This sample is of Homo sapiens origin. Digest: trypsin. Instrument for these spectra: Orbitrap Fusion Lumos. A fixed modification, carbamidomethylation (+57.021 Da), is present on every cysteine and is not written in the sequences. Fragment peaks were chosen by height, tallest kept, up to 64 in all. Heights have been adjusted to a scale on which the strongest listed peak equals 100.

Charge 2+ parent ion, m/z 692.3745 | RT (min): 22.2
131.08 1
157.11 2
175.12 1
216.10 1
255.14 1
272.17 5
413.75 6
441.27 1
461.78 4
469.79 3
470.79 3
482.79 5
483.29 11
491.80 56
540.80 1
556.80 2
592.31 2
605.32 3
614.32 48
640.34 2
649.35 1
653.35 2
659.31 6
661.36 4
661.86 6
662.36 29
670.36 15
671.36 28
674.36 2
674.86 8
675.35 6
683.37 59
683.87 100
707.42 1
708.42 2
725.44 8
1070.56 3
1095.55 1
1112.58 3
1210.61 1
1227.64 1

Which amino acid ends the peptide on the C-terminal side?
R, that is, arginine.

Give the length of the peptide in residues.
Number of residues: 13.

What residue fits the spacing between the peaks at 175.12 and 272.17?
Peak-to-peak difference 97.05; matches proline (P), residue mass 97.05.

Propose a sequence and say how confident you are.
1. SAGADTRPTVRPR (prob. 99%)

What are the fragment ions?
175.12: y1
272.17: y2
725.44: y6
441.27: y7^2+
491.80: y8^2+
216.10: b3
659.31: b7
1112.58: b11
556.80: b11^2+
605.32: b12^2+
157.11: y1-H2O
255.14: y2-NH3
707.42: y6-H2O
708.42: y6-NH3
482.79: y8-H2O^2+
483.29: y8-NH3^2+
540.80: y9-NH3^2+
640.34: y12-NH3^2+
1095.55: b11-NH3
131.08: a2
683.37: prec-H2O^2+
683.87: prec-NH3^2+

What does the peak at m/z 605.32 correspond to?
It is b12^2+ at m/z 605.32: the first 12 residues (SAGADTRPTVRP), charge 2+.